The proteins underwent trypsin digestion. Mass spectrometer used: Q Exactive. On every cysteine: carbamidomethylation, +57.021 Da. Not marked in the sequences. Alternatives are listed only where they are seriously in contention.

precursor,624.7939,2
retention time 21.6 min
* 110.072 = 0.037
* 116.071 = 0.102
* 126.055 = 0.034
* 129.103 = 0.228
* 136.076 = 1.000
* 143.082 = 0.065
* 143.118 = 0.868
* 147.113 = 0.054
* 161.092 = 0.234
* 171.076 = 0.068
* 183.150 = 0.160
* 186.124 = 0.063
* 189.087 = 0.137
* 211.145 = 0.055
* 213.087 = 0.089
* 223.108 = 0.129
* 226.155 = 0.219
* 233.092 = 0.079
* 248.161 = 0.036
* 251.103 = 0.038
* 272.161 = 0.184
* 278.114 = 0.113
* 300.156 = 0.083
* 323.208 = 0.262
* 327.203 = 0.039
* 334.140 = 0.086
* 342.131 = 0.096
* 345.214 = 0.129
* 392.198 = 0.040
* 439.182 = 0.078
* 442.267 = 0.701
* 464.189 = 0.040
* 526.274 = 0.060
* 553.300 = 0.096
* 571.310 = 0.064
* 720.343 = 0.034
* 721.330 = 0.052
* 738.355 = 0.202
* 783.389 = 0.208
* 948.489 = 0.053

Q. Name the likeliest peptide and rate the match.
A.
1. TSYNPDEPPKT (confidence 0.99)

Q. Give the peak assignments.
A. imm. Y 136.08, a2 161.09, b2-H2O 171.08, b2 189.09, internal-PD 213.09, internal-SY-CO 223.11, internal-PK 226.16, internal-SY-H2O 233.09, y2 248.16, internal-SY 251.10, internal-YN 278.11, internal-PPK 323.21, y3-H2O 327.20, b3-H2O 334.14, internal-PDE 342.13, y3 345.21, y7++ 392.20, internal-PDEP 439.18, y4 442.27, y5-H2O 553.30, y5 571.31, y7 783.39

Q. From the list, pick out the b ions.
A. b2.

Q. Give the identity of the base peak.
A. The ion imm. Y accounts for m/z 136.076: the immonium ion of tyrosine.